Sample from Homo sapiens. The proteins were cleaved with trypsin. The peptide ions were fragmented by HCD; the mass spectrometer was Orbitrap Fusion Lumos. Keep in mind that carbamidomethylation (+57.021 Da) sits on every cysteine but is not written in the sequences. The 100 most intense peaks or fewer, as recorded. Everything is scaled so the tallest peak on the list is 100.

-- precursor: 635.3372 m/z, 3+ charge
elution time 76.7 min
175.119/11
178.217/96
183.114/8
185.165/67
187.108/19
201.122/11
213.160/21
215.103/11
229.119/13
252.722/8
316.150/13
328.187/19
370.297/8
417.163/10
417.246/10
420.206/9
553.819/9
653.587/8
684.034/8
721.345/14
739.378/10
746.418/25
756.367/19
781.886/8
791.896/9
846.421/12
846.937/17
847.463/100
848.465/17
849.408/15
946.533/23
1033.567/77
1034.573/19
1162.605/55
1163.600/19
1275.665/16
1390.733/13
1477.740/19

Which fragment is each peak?
175.12 y1
183.11 VT-H2O internal
185.17 a2
187.11 VS internal
201.12 VT internal
213.16 b2
215.10 DV internal
229.12 LD internal
316.15 SDL internal
328.19 b3
417.16 DVSD internal
417.25 y3
739.38 y12^2
746.42 y5
846.42 y14^2
847.46 y6
848.47 y6 iso1
946.53 y7
1033.57 y8
1034.57 y8 iso1
1162.61 y9
1163.60 y9 iso1
1477.74 y12

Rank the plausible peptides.
* VLDVSDLESVTSK(gg)EIR (high, 99%)

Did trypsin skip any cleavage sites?
Count: 0.

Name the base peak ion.
Assignment for m/z 847.463: y6, i.e. the last 6 residues (TSKEIR), charge 1+.

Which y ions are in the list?
y1, y3, y5, y6, y7, y8, y9, y12 and y14.